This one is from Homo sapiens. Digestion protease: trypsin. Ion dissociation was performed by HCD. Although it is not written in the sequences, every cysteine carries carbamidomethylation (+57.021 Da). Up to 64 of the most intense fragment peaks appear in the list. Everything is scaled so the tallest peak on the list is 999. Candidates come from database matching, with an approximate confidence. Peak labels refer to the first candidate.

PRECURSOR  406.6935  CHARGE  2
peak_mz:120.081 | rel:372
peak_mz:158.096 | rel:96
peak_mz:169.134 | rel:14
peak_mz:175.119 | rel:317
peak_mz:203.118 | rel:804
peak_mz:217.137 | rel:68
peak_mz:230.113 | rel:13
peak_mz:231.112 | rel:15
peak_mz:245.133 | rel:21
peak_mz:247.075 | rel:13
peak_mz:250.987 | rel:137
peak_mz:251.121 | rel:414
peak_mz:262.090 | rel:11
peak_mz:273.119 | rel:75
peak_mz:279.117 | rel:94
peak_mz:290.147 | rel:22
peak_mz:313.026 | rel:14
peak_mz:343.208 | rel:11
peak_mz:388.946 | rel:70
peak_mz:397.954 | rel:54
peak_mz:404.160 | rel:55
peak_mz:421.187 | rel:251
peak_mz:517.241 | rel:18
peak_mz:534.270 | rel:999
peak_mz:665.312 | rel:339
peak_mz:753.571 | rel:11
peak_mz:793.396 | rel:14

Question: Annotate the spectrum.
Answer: 175.119 y1+ +R, 290.147 y2+ +D, 421.187 y3+ +M, 534.270 y4+ +I, 665.312 y5+ +M, 279.117 b2+ +FM, 273.119 y2-NH3+, 404.160 y3-NH3+, 517.241 y4-NH3+, 251.121 a2+, 217.137 int(MI-CO), 245.133 int(MI), 247.075 int(MD), 120.081 imm. F

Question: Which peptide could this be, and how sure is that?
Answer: FMIMDR
Confidence: almost certain, 99%

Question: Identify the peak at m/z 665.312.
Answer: m/z 665.312 is due to y5+, that is, the last 5 residues (MIMDR), charge 1+.